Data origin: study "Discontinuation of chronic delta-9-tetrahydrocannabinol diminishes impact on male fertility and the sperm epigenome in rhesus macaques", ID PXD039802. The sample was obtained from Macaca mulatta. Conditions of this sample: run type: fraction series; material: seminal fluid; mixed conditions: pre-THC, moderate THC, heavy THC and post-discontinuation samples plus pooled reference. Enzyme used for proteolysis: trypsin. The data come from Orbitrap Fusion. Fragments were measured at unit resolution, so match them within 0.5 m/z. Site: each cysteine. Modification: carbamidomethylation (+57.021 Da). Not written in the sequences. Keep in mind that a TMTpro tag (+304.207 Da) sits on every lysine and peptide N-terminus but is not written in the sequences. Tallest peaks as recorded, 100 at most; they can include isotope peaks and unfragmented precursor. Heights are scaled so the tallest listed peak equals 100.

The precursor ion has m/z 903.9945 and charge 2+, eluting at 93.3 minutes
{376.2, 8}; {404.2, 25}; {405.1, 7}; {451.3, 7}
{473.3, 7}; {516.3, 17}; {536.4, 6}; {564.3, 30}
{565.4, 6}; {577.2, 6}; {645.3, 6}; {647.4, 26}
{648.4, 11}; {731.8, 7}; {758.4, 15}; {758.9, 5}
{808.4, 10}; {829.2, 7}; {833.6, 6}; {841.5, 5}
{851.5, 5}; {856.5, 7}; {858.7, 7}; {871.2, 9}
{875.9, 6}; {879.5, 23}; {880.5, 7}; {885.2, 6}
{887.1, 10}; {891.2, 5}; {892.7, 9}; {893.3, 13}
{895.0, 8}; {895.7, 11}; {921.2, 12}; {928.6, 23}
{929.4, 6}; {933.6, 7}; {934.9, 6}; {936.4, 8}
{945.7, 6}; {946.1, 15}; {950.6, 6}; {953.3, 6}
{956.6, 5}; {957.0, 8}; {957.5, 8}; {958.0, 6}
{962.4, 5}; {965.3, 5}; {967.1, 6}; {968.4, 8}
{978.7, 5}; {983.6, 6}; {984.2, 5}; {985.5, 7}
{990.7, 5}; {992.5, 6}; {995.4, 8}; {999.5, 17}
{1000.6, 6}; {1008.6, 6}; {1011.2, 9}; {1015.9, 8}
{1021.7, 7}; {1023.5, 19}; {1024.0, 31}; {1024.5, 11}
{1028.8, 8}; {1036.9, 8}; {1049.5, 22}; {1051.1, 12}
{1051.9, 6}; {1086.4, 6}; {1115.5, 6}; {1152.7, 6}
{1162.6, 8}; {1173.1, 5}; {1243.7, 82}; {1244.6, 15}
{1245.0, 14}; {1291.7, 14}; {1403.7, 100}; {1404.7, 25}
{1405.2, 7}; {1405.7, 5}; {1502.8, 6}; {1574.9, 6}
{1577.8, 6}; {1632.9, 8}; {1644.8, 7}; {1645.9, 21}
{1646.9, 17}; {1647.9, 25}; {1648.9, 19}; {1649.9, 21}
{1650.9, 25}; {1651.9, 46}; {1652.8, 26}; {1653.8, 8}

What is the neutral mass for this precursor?
The expression (m/z − 1.00728) × 2 evaluates to 1805.974 Da.

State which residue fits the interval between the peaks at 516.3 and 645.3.
Subtraction gives 129.0, which matches the residue mass of glutamate (E) (129.0).

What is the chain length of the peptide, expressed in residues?
Number of residues: 14.

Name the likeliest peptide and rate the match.
VCPFAGILENGAVR (confident, 99%)

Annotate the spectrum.
| m/z | ion |
|---|---|
| 376.2 | a1 |
| 404.2 | b1 |
| 405.1 | b1+i |
| 516.3 | y5 |
| 536.4 | a2 |
| 564.3 | b2 |
| 565.4 | b2+i |
| 645.3 | y6 |
| 758.4 | y7 |
| 808.4 | b4 |
| 851.5 | a5 |
| 879.5 | b5 |
| 880.5 | b5+i |
| 895.0 | precursor-H2O^2 |
| 928.6 | y9 |
| 936.4 | b6 |
| 999.5 | y10 |
| 1000.6 | y10+i |
| 1049.5 | b7 |
| 1162.6 | b8 |
| 1243.7 | y12 |
| 1244.6 | y12+i |
| 1291.7 | b9 |
| 1403.7 | y13 |
| 1404.7 | y13+i |
| 1632.9 | b13 |

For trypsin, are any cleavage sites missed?
No missed sites.

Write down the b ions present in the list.
b1, b2, b4, b5, b6, b7, b8, b9 and b13.

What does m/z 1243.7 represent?
For m/z 1243.7, the assignment is y12: the last 12 residues (PFAGILENGAVR), charge 1+.

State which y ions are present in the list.
y5, y6, y7, y9, y10, y12 and y13.